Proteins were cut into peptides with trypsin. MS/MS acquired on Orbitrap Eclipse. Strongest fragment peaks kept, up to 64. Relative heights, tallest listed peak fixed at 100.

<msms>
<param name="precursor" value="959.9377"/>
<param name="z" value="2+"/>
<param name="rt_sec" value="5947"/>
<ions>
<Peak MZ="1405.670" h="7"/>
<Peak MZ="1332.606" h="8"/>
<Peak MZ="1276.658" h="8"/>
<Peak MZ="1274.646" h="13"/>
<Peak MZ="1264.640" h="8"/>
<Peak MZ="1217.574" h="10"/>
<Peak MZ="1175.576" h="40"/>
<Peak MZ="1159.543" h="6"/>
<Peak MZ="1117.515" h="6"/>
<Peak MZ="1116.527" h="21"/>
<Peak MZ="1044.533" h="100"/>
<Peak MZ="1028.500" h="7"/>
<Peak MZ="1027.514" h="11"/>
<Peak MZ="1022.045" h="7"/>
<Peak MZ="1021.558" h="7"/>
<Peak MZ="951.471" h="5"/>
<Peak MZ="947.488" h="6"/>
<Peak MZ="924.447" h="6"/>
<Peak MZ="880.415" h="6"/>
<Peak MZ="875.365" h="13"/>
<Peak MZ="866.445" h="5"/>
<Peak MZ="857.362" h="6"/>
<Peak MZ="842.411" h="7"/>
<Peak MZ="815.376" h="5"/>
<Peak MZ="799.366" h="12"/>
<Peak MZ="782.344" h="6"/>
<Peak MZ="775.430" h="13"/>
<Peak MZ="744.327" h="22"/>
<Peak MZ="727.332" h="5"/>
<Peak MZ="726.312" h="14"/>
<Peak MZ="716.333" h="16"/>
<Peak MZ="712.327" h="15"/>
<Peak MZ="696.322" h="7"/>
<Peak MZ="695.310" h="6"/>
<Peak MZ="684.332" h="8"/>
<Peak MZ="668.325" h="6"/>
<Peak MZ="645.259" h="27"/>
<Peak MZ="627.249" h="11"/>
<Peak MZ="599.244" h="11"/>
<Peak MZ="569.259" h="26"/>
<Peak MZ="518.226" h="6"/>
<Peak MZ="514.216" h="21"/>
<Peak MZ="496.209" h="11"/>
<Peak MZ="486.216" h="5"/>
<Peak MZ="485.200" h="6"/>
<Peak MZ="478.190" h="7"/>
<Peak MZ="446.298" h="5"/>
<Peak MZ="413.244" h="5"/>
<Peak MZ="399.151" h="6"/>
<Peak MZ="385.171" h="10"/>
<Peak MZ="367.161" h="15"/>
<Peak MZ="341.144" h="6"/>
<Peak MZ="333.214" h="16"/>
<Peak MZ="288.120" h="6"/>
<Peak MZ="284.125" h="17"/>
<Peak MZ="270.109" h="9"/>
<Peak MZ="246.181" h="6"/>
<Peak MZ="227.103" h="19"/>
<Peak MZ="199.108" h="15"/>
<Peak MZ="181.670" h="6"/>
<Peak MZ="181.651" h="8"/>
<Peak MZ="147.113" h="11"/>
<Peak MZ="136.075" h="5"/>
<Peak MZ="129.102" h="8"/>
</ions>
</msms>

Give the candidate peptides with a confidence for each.
PEGTEMVMPGDNTNISVK
Confidence: strong

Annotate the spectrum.
129.102 -> y1-18; 147.113 -> y1; 199.108 -> a2; 227.103 -> b2; 246.181 -> y2; 270.109 -> int(PGD); 284.125 -> b3; 288.120 -> int(EGT); 333.214 -> y3; 367.161 -> b4-18; 385.171 -> b4; 446.298 -> y4; 485.200 -> int(PGDNT); 496.209 -> b5-18; 514.216 -> b5; 599.244 -> int(PGDNTN); 627.249 -> b6-18; 645.259 -> b6; 716.333 -> a7; 726.312 -> b7-18; 744.327 -> b7; 775.430 -> y7; 857.362 -> b8-18; 875.365 -> b8; 947.488 -> y9; 1027.514 -> y10-17; 1044.533 -> y10; 1175.576 -> y11; 1274.646 -> y12